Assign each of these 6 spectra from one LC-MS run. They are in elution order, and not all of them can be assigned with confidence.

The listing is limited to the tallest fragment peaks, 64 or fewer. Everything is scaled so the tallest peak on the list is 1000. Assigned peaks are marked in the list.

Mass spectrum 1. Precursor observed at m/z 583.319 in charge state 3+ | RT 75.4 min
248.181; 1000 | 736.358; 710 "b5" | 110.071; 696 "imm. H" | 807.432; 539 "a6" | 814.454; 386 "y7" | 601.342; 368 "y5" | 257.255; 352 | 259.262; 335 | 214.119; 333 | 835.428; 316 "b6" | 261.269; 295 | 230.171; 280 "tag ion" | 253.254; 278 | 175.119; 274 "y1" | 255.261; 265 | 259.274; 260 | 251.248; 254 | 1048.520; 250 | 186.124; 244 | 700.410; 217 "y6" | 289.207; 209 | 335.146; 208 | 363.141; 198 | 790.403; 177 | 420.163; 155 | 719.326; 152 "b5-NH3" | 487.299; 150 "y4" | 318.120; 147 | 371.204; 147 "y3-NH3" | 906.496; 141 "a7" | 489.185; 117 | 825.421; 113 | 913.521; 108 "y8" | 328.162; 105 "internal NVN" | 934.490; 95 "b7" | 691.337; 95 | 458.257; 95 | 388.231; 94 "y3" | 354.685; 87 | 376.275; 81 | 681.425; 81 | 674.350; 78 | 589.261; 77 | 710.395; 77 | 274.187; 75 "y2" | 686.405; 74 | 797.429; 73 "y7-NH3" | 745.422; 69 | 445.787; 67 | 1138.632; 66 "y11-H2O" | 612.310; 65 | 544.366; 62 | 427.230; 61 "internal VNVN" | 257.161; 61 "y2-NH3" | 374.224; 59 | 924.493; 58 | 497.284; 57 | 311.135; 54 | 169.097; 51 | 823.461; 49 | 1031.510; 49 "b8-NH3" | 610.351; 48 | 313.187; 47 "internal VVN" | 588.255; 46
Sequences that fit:
* (tmt)-QN(-nh3)HGSVVNVNVNVR [35%]
* (tmt)-Q(-nh3)NHGSVVNVNVNVR [35%]
The site of the modification is ambiguous.

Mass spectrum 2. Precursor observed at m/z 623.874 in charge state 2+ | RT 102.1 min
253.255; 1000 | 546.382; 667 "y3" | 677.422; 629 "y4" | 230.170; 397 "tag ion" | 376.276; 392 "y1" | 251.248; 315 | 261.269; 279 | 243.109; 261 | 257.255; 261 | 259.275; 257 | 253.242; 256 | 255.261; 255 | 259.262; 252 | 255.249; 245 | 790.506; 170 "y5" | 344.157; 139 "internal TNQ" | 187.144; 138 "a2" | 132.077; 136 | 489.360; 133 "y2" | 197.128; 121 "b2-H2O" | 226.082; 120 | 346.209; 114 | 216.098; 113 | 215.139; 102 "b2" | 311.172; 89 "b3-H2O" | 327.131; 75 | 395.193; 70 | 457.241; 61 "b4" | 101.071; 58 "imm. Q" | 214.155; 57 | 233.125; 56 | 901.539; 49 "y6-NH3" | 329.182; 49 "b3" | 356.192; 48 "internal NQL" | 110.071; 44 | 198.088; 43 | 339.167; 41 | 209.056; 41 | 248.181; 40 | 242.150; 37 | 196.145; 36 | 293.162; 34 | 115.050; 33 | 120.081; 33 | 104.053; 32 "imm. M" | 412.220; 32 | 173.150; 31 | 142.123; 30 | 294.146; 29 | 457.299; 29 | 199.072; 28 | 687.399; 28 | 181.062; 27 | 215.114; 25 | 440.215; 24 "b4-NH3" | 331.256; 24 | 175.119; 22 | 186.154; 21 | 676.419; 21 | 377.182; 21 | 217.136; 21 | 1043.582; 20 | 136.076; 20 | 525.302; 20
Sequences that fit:
* ITNQLMGLK(tmt) [99%]
Chemical formula: C52[13C]4H100N13[15N]O15S | Calculated monoisotopic mass: 1245.7318 Da | From protein: 26S proteasome regulatory subunit N8 (MGAL_10B046424, A0A8B6GN58)

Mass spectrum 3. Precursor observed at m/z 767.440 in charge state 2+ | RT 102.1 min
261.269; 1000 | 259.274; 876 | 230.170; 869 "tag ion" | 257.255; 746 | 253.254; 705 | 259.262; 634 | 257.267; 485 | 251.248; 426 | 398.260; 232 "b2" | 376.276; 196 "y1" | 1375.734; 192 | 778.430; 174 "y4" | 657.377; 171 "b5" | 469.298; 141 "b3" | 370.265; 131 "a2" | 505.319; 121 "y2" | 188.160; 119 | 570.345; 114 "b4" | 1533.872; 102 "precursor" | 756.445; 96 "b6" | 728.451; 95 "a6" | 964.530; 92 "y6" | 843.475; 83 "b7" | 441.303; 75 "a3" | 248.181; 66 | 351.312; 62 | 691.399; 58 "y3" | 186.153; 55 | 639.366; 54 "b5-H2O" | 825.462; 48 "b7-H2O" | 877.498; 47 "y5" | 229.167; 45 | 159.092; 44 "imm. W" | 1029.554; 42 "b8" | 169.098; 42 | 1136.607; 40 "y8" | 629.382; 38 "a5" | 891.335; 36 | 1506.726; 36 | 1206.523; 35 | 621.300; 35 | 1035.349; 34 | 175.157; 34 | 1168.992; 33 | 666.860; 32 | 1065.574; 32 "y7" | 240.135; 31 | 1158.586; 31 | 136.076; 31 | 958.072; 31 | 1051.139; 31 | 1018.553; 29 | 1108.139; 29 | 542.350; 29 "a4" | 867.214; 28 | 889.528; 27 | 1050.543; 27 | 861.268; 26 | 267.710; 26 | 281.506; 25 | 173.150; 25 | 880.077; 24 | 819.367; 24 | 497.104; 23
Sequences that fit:
* (tmt)-PAATSVSWEK(tmt) [99%]
Chemical formula: C64[13C]8H114N14[15N]2O20 | Calculated monoisotopic mass: 1532.8604 Da | From protein: Hemicentin (MGAL_10B047027, A0A8B6FU41)

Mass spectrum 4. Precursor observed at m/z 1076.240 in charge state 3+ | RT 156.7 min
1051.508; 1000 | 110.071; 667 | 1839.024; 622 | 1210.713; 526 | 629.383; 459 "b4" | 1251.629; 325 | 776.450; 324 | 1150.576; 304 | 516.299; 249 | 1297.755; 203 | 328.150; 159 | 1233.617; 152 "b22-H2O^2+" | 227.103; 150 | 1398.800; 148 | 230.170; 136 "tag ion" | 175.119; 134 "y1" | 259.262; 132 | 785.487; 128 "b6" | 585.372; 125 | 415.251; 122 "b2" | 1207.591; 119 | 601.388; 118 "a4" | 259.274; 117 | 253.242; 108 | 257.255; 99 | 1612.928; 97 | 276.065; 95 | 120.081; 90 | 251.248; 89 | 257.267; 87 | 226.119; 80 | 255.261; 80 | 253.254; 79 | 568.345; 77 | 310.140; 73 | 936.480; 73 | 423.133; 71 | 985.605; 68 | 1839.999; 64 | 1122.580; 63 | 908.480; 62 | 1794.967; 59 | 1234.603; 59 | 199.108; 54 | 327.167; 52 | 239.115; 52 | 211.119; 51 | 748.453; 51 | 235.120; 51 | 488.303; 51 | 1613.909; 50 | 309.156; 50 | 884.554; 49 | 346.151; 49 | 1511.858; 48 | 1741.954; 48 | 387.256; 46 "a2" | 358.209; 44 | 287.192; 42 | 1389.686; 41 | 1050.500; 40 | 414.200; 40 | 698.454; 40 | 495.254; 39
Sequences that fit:
* (tmt)-ANITGVRPTDIN(deam)SPEAQTGLSMDQIIVR [20%]
* (tmt)-ANITGVRPTDINSPEAQTGLSMDQIIVR at M+1 [15%]
* (tmt)-ANITGVRPTDINSPEAQTGLSMDQ(deam)IIVR [10%]
* (tmt)-ANITGVRPTDINSPEAQ(deam)TGLSMDQIIVR [10%]
The 1 Da shift has two readings: isotope or deamidation.

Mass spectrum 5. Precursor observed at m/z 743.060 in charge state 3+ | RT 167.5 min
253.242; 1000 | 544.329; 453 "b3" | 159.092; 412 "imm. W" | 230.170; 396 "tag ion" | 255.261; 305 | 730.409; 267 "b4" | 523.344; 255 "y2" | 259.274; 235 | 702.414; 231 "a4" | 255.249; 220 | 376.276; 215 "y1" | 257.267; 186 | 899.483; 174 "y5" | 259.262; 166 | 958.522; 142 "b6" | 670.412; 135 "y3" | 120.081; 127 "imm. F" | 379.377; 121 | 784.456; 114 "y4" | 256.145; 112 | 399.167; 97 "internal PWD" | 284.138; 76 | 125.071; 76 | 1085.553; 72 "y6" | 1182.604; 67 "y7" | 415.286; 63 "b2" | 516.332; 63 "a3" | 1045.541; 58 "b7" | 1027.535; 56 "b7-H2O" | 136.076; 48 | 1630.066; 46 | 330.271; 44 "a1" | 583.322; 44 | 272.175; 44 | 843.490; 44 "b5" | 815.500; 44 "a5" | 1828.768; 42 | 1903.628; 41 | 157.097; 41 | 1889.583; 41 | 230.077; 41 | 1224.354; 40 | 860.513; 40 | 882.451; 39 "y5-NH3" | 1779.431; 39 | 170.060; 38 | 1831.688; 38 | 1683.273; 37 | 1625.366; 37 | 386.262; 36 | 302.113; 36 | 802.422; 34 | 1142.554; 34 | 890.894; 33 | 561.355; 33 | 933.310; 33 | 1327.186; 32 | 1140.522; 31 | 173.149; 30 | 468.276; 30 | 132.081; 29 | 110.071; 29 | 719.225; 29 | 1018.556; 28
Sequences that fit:
* K(tmt)GEWLDSPWDNFFK(tmt) [98%]
Chemical formula: C101[13C]8H153N21[15N]2O27 | Calculated monoisotopic mass: 2226.1515 Da | From protein: 2-oxoglutarate dehydrogenase, mitochondrial (MGAL_10B090584, A0A8B6D0A9)

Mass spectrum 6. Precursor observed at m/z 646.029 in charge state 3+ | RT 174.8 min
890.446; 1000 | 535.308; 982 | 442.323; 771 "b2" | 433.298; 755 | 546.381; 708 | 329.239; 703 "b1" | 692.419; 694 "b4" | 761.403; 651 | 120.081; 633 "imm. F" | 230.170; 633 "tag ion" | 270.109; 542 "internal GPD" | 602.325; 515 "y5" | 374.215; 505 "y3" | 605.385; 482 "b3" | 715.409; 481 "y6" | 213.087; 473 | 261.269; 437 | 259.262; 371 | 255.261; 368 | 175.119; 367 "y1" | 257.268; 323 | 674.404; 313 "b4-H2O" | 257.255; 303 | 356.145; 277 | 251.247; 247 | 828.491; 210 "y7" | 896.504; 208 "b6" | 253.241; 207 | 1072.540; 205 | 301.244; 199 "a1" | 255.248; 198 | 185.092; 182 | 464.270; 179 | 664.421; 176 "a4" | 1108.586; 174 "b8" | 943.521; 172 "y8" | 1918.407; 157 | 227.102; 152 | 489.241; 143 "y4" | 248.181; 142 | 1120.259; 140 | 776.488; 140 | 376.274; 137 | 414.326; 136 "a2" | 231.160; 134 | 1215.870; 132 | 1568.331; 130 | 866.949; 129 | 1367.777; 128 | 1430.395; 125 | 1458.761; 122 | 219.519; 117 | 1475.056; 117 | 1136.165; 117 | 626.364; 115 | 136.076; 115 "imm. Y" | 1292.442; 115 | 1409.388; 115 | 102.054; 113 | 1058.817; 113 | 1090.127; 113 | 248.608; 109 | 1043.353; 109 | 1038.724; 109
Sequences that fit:
* (tmt)-VIYSFGPDIILN(deam)QAR [99%]
Chemical formula: C87[13C]4H143N20[15N]O25 | Calculated monoisotopic mass: 1935.0669 Da | From protein: Trifunctional enzyme subunit alpha, mitochondrial (MGAL_10B033388, A0A8B6CMG1)

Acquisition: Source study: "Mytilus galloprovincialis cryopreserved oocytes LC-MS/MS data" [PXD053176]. Biological source: Mytilus galloprovincialis. Recorded for this sample: material: oocytes; multiplexed conditions: seawater control, DMSO 1.5 M, ethylene glycol 1.5 M, each cryoprotectant with flash freezing or monitored slow freezing; fraction: 6. Digestion enzyme: trypsin. MS instrument: LTQ Orbitrap Elite.